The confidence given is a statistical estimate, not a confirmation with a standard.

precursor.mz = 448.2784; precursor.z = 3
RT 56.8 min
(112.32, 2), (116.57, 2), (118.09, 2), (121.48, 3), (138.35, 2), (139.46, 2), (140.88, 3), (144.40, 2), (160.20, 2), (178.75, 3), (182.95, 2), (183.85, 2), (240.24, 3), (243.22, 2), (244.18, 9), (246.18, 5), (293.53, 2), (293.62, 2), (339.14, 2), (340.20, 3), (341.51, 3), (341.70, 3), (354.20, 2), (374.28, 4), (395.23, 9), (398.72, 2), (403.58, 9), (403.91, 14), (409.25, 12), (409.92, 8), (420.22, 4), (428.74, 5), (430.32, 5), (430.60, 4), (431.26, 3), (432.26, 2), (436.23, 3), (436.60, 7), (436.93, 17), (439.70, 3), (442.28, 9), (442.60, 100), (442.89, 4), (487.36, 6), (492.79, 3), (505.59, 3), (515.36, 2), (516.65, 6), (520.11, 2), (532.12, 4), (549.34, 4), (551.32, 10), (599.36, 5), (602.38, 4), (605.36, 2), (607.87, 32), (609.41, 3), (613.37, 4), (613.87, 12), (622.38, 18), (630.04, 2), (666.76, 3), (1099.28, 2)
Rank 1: KLKAWNDIKKV
Probability correct: 99%
Precursor mass error: +0.1 ppm | Bonds covered: 7 of 10 | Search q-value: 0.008 | Source protein: Large ribosomal subunit protein uL4 (RPL4, P36578) | Residues: 173-183 | Residues whose order the peaks leave open: K3-N6
Explained peaks:
y1 118.09
y4++ 244.18
y2 246.18
y3 374.28
b7-NH3++ 420.22
b7++ 428.74
p-H2O+++ 442.28
p-NH3+++ 442.60
y4 487.36
y9++ 551.32
y10-NH3++ 599.36
y5 602.38
y10++ 607.87
b10++ 613.37

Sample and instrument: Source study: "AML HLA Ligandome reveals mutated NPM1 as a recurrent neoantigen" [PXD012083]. Source species: Homo sapiens. Take into account that no protease digestion was applied to these peptides. The data were collected using CID fragmentation.